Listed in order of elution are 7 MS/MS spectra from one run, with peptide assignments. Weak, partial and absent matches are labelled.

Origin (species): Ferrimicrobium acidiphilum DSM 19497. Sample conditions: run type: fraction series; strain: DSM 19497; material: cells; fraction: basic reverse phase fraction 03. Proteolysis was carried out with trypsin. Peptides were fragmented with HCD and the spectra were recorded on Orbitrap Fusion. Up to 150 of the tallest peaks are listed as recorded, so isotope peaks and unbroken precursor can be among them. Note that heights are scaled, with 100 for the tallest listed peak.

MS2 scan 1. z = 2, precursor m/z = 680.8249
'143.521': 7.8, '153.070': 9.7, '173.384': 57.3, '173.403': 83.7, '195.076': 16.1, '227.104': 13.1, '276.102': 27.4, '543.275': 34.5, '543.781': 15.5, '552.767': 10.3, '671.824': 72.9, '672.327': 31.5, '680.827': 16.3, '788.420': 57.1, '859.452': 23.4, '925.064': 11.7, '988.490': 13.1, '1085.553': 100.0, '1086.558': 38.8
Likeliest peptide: QM[+15.9949]PEAPSLAN[+0.9840]SAK
Reliability: more likely than not
Also possible: none found
Neutral mass: 1359.635 Da
Explained peaks: 227.104 = int(PE), 276.102 = b2, 543.275 = y11^2, 543.781 = y11^2 M+1, 671.824 = prec-18^2, 672.327 = prec-18^2 M+1, 680.827 = prec^2, 788.420 = y8, 859.452 = y9, 988.490 = y10, 1085.553 = y11, 1086.558 = y11 M+1

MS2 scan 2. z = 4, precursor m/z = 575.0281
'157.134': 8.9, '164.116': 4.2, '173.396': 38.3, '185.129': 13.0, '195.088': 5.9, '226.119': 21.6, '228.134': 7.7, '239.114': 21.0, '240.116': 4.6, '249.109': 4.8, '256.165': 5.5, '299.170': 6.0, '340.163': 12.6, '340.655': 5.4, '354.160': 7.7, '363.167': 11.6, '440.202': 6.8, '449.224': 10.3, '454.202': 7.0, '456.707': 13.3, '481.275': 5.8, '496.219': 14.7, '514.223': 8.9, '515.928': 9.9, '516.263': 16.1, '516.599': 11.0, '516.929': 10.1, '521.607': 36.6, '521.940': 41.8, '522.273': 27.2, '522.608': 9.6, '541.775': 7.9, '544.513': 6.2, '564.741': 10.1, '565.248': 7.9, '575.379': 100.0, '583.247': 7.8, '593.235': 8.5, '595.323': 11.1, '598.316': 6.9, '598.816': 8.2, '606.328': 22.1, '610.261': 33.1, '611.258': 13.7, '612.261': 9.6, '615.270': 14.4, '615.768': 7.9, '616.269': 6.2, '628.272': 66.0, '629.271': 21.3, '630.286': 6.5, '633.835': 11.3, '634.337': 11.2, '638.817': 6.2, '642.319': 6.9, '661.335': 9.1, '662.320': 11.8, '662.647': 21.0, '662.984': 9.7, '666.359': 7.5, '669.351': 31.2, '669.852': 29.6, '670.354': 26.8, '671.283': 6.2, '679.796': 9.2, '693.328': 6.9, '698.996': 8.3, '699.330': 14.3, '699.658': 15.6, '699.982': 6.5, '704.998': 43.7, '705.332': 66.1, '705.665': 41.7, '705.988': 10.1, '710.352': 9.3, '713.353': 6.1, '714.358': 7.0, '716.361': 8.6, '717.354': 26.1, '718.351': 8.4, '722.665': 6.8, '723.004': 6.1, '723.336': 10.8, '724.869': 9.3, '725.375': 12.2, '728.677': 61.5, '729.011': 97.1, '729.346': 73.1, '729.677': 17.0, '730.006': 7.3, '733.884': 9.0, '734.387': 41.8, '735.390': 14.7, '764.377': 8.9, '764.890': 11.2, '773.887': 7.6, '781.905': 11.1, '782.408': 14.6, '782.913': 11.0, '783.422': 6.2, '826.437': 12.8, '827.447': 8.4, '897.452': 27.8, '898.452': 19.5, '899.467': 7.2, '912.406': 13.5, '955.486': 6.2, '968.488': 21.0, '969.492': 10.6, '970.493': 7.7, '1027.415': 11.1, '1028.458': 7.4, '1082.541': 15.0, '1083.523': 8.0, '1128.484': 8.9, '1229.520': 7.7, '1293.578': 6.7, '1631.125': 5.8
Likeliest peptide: IAQIRN[+0.9840]EIETTDSDYDREK
Reliability: about even
Also possible: IAQ[+0.9840]IRNEIETTDSDYDREK (about even)
Too few site-determining ions to place the modification firmly.
Taxon: Ferrimicrobium acidiphilum
Neutral mass: 2296.083 Da
Explained peaks (top candidate): 157.134 = a2, 185.129 = b2, 456.707 = y7^2, 514.223 = y8^2, 564.741 = y9^2, 565.248 = y9^2 M+1, 615.270 = y10^2, 615.768 = y10^2 M+1, 616.269 = y10^2 M+2, 662.320 = y16^3, 671.283 = y11-17^2, 679.796 = y11^2, 693.328 = y5-17, 704.998 = y17^3, 705.332 = y17^3 M+1, 705.665 = y17^3 M+2, 710.352 = y5, 728.677 = y18^3, 729.011 = y18^3 M+1, 729.346 = y18^3 M+2, 729.677 = y18^3 M+3, 826.437 = b7, 827.447 = b7 M+1, 912.406 = y7, 1083.523 = y18-18^2, 1128.484 = y9, 1229.520 = y10

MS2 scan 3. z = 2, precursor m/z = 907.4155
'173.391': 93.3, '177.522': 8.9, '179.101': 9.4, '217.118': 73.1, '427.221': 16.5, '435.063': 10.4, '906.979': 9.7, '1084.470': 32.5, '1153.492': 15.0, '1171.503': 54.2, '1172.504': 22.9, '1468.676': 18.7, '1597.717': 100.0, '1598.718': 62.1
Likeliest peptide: AVFHEQEDQSPSLEPT
Reliability: highly likely
Also possible: none found
Modified residues: none
Precursor error: -0.1 ppm
Intensity explained: 75%
Taxon: Ferrimicrobium acidiphilum
Neutral mass: 1812.816 Da
Explained peaks: 217.118 = y2, 427.221 = int(PSLE), 1084.470 = b9, 1153.492 = b10-18, 1171.503 = b10, 1172.504 = b10 M+1, 1468.676 = b13, 1597.717 = b14, 1598.718 = b14 M+1

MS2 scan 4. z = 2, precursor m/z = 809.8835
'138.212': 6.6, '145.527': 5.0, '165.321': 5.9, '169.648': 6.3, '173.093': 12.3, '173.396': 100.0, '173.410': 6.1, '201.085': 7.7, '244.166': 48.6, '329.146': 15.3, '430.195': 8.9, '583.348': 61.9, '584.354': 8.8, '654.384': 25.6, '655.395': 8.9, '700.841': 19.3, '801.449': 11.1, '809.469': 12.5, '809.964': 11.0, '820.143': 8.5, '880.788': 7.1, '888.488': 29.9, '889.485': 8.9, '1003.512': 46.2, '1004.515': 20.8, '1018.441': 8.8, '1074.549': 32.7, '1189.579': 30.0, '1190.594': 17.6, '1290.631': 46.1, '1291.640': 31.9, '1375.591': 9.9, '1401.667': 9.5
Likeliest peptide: AEQTDADSFAPLEPK
Reliability: almost certain
Also possible: none found
Modified residues: none
Precursor error: +0.1 ppm
Intensity explained: 70%
Taxon: Ferrimicrobium acidiphilum
Neutral mass: 1617.752 Da
Explained peaks: 173.093 = a2, 201.085 = b2, 244.166 = y2, 329.146 = b3, 430.195 = b4, 583.348 = y5, 584.354 = y5 M+1, 654.384 = y6, 700.841 = y13-18^2, 801.449 = y7, 888.488 = y8, 889.485 = y8 M+1, 1003.512 = y9, 1004.515 = y9 M+1, 1074.549 = y10, 1189.579 = y11, 1290.631 = y12, 1291.640 = y12 M+1, 1375.591 = b13, 1401.667 = y13-17

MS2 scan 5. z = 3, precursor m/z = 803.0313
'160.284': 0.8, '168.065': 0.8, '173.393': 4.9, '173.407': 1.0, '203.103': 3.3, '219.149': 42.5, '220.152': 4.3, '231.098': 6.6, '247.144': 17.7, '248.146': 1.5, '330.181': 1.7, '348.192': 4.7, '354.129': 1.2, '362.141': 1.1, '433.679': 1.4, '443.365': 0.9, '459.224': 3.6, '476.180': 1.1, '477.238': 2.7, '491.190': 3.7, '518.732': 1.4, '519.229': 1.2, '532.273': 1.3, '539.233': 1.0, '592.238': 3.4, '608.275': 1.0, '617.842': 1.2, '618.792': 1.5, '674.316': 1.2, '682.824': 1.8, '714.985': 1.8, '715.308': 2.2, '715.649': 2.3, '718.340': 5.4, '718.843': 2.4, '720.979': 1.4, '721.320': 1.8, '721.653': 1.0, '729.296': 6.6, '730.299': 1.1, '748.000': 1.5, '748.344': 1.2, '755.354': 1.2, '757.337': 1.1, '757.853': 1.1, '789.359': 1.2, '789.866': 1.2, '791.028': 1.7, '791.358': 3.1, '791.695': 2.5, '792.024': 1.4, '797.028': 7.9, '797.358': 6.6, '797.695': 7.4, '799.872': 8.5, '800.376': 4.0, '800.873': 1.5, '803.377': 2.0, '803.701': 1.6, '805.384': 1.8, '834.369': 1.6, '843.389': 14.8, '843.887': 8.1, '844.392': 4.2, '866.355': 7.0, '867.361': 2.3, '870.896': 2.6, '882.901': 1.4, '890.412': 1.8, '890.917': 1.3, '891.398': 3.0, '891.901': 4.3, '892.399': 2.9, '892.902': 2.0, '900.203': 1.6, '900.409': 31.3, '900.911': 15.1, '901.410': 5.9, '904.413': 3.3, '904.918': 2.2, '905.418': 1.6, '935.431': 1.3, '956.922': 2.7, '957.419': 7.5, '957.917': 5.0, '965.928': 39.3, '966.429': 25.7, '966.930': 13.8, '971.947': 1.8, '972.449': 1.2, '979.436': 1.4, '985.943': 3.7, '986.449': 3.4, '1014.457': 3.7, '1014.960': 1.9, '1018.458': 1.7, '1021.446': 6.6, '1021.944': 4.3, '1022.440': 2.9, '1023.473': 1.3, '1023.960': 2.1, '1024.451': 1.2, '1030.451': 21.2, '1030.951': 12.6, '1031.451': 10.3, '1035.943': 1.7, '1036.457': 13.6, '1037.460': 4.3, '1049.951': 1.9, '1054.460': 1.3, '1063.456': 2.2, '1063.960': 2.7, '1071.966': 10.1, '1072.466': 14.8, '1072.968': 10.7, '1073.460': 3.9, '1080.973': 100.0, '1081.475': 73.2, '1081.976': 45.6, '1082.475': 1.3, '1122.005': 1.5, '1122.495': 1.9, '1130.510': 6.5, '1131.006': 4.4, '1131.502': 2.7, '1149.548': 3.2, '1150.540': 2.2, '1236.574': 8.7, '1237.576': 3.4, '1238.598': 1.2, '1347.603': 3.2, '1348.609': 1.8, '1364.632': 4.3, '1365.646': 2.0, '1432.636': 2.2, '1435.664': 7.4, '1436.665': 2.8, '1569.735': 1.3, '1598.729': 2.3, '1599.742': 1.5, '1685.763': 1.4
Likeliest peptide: FVTEMNSYAQSLGLHHTHYGD
Reliability: almost certain
Also possible: none found
Modified residues: none
Precursor error: +0.9 ppm
Intensity explained: 88%
Taxon: Ferrimicrobium acidiphilum
Neutral mass: 2406.072 Da
Explained peaks: 203.103 = int(TE-28), 219.149 = a2, 220.152 = a2 M+1, 231.098 = int(TE), 247.144 = b2, 248.146 = b2 M+1, 330.181 = b3-18, 348.192 = b3, 354.129 = y3, 362.141 = int(TEM), 433.679 = y7^2, 459.224 = b4-18, 476.180 = int(TEMN), 477.238 = b4, 491.190 = y4, 518.732 = y9^2, 519.229 = y9^2 M+1, 539.233 = int(HTHY), 592.238 = y5, 608.275 = b5, 618.792 = y11^2, 682.824 = y12^2, 718.340 = y13^2, 718.843 = y13^2 M+1, 729.296 = y6, 730.299 = y6 M+1, 791.358 = y14-17^2, 797.028 = prec-18^3, 797.358 = prec-18^3 M+1, 797.695 = prec-18^3 M+2, 799.872 = y14^2, 800.376 = y14^2 M+1, 800.873 = y14^2 M+2, 843.389 = y15^2, 843.887 = y15^2 M+1, 844.392 = y15^2 M+2, 866.355 = y7, 867.361 = y7 M+1, 891.398 = y16-18^2, 891.901 = y16-17^2, 892.399 = y16-17^2 M+1, 892.902 = y16-17^2 M+2, 900.409 = y16^2, 900.911 = y16^2 M+1, 901.410 = y16^2 M+2, 956.922 = y17-18^2, 957.419 = y17-17^2, 957.917 = y17-17^2 M+1, 965.928 = y17^2, 966.429 = y17^2 M+1, 966.930 = y17^2 M+2, 979.436 = y8, 1018.458 = y9-18, 1021.446 = y18-18^2, 1021.944 = y18-18^2 M+1, 1022.440 = y18-18^2 M+2, 1030.451 = y18^2, 1030.951 = y18^2 M+1, 1031.451 = y18^2 M+2, 1036.457 = y9, 1037.460 = y9 M+1, 1071.966 = y19-18^2, 1072.466 = y19-17^2, 1072.968 = y19-17^2 M+1, 1080.973 = y19^2, 1081.475 = y19^2 M+1, 1081.976 = y19^2 M+2, 1082.475 = y19^2 M+3, 1122.005 = y20-17^2, 1130.510 = y20^2, 1131.006 = y20^2 M+1, 1131.502 = y20^2 M+2, 1149.548 = y10, 1236.574 = y11, 1237.576 = y11 M+1, 1347.603 = y12-17, 1348.609 = y12-17 M+1, 1364.632 = y12, 1365.646 = y12 M+1, 1435.664 = y13, 1436.665 = y13 M+1, 1598.729 = y14, 1599.742 = y14 M+1, 1685.763 = y15

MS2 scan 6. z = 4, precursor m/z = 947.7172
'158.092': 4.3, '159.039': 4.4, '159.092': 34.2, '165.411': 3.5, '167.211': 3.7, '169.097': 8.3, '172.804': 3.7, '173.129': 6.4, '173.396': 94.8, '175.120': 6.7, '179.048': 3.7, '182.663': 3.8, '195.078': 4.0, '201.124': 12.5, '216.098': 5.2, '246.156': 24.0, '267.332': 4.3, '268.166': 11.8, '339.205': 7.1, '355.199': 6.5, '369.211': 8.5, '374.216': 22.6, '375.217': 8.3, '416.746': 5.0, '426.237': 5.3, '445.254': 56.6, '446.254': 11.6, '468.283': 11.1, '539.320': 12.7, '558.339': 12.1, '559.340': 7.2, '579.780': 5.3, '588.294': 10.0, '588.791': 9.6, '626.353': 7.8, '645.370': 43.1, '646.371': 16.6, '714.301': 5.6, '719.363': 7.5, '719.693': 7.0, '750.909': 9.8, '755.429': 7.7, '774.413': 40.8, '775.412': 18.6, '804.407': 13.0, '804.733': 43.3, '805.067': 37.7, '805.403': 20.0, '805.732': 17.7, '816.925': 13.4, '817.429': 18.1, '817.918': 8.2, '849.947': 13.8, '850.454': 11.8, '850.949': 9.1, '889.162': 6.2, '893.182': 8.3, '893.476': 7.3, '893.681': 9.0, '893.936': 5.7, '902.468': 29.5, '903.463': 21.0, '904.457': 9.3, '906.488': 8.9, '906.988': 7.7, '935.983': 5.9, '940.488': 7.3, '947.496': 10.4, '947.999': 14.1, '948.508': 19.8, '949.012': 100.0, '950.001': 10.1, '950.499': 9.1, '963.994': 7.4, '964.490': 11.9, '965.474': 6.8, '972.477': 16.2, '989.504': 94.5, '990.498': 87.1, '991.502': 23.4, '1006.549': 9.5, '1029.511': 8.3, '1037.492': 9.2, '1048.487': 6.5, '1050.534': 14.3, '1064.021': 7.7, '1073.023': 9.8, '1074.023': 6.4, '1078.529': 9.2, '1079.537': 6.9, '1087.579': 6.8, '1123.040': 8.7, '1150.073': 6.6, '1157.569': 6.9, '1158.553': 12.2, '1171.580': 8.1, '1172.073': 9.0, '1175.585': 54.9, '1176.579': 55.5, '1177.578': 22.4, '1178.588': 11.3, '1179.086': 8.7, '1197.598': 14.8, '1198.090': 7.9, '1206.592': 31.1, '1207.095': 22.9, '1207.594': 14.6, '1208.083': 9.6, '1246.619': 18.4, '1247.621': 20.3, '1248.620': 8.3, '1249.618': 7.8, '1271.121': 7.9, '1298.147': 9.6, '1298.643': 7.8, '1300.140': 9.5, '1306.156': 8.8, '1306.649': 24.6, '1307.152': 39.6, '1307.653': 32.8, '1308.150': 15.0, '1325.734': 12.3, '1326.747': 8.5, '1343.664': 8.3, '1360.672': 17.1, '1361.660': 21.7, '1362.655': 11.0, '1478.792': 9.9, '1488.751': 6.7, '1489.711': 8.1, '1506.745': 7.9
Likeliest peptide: ISPAVASWC[+57.0215]GPKPITLGYLDGN[+0.9840]GANAWSQESLAQAR picked at isotope +1
Reliability: about even
Also possible: ISPAVASWC[+57.0215]GPKPITLGYLDGN[+0.9840]GAN[+0.9840]AWSQESLAQAR (less likely); ISPAVASWC[+57.0215]GPKPITLGYLDGNGAN[+0.9840]AWSQESLAQAR picked at isotope +1 (less likely)
The extra dalton could be deamidation or an isotope peak.
Taxon: Ferrimicrobium acidiphilum
Neutral mass: 3786.840 Da (M+1 peak)
Explained peaks (top candidate): 158.092 = y1-17, 159.092 = Imm-W, 169.097 = int(PA), 173.129 = a2, 175.120 = y1, 201.124 = b2, 216.098 = int(SQ), 246.156 = y2, 268.166 = int(PAV), 339.205 = int(PAVA), 355.199 = int(SPAV), 369.211 = b4, 374.216 = y3, 375.217 = y3 M+1, 426.237 = int(PAVAS), 445.254 = y4, 446.254 = y4 M+1, 468.283 = b5, 539.320 = b6, 558.339 = y5, 559.340 = y5 M+1, 579.780 = y10-17^2, 588.294 = y10^2, 588.791 = y10^2 M+1, 626.353 = b7, 645.370 = y6, 646.371 = y6 M+1, 774.413 = y7, 775.412 = y7 M+1, 902.468 = y8, 950.001 = b18^2, 950.499 = b18^2 M+1, 989.504 = y9, 1006.549 = b19^2, 1150.073 = b22^2, 1157.569 = y10-18, 1158.553 = y10-17, 1175.585 = y10, 1176.579 = y10 M+1, 1177.578 = y10 M+2, 1178.588 = y10 M+3, 1246.619 = y11, 1247.621 = y11 M+1, 1248.620 = y11 M+2, 1249.618 = y11 M+3, 1271.121 = b25^2, 1298.147 = b26-17^2, 1298.643 = b26-17^2 M+1, 1306.649 = b26^2, 1307.152 = b26^2 M+1, 1307.653 = b26^2 M+2, 1308.150 = b26^2 M+3, 1360.672 = y12

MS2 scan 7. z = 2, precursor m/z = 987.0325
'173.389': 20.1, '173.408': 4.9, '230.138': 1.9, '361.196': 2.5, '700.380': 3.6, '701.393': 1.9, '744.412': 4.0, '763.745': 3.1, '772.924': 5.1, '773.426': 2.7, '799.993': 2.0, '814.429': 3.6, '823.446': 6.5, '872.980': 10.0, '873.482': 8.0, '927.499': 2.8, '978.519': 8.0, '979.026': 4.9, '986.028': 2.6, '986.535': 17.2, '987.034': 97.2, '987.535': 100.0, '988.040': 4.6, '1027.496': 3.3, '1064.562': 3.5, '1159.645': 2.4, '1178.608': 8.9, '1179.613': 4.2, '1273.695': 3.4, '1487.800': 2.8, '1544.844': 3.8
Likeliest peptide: LDVTGPLVNHLNPLQ[+0.9840]WR
Reliability: highly likely
Also possible: none found
Modified residues: deamidation on Q15
Precursor error: -1.3 ppm
Intensity explained: 84%
Taxon: Ferrimicrobium acidiphilum
Neutral mass: 1972.050 Da
Explained peaks: 361.196 = y2, 700.380 = y5, 744.412 = y12^2, 772.924 = y13^2, 773.426 = y13^2 M+1, 814.429 = y6, 823.446 = y14^2, 872.980 = y15^2, 873.482 = y15^2 M+1, 927.499 = y7, 978.519 = prec-17^2, 979.026 = prec-17^2 M+1, 987.034 = prec^2, 987.535 = prec^2 M+1, 988.040 = prec^2 M+2, 1064.562 = y8, 1159.645 = b11, 1178.608 = y9, 1179.613 = y9 M+1, 1273.695 = b12, 1487.800 = y12, 1544.844 = y13